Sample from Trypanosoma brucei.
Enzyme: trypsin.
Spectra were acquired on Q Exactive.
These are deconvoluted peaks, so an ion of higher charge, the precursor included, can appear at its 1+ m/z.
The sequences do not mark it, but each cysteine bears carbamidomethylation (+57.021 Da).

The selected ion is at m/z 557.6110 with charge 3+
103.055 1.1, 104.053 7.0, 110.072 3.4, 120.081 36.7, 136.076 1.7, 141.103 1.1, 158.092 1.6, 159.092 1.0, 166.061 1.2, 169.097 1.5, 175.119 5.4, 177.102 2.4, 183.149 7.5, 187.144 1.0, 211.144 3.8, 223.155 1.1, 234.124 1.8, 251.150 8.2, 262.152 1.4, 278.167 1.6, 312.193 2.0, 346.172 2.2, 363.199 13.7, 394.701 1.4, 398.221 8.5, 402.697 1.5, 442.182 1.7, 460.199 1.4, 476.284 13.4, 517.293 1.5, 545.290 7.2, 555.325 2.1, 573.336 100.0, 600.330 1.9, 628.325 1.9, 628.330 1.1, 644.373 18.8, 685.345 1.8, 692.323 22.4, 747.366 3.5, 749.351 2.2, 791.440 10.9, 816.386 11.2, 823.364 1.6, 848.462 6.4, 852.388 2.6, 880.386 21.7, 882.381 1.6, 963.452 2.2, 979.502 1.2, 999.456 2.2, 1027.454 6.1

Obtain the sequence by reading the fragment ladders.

The precursor is at m/z 557.6110, its charge is 3+, and its neutral mass is 1669.811 Da.

With water plus a proton (19.018) as the starting point, the y ladder from the C-terminus reads:
y1 175.119: +156.101 = R
y2 262.152: +87.033 = S
y3 363.199: +101.047 = T
y4 476.284: +113.085 = L/I
y5 573.336: +97.052 = P
y6 644.373: +71.037 = A
y7 791.440: +147.067 = F
y8 848.462: +57.022 = G
y9 979.502: +131.040 = M
From: last y ion; to: whole peptide (MH+); difference: 691.32 = unidentified residues

b ladder (N-terminus first), start = proton (1.007):
b2 251.150: +250.143 = tentatively H + L/I, order unknown
b3 398.221: +147.071 = F
b4 545.290: +147.069 = F
b5 692.323: +147.033 = M(+15.99)
b6 823.364: +131.041 = M
b7 880.386: +57.022 = G
b8 1027.454: +147.068 = F

Combined: [gap 250.143]FFM[Oxidation]MGFAPLTSR. These steps give only the mass of each gap. Mass does not tell L from I, so L stands for either.

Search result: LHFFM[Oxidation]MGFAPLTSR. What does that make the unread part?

Gap 250.143 -> LH (250.143)
Peptide mass: 1669.811 Da (calculated).

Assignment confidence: high, 99%
Fragment assignments: 175.119 y1+ | 262.152 y2+ | 363.199 y3+ | 476.284 y4+ | 573.336 y5+ | 644.373 y6+ | 791.440 y7+ | 848.462 y8+ | 979.502 y9+ | 251.150 b2+ | 398.221 b3+ | 545.290 b4+ | 692.323 b5+ | 823.364 b6+ | 880.386 b7+ | 1027.454 b8+ | 158.092 y1-NH3+ | 346.172 y3-NH3+ | 555.325 y5-H2O+ | 278.167 y5-H2O++ | 628.325 b5-CH4SO+ | 816.386 b7-CH4SO+ | 963.452 b8-CH4SO+ | 223.155 a2+ | 517.293 a4+ | 852.388 a7+ | 999.456 a8+ | 141.103 AP-CO internal | 169.097 AP internal | 183.149 PL-CO internal | 211.144 PL internal | 312.193 PLT internal | 442.182 FFM[Oxidation] internal | 104.053 imm M | 110.072 imm H | 120.081 imm F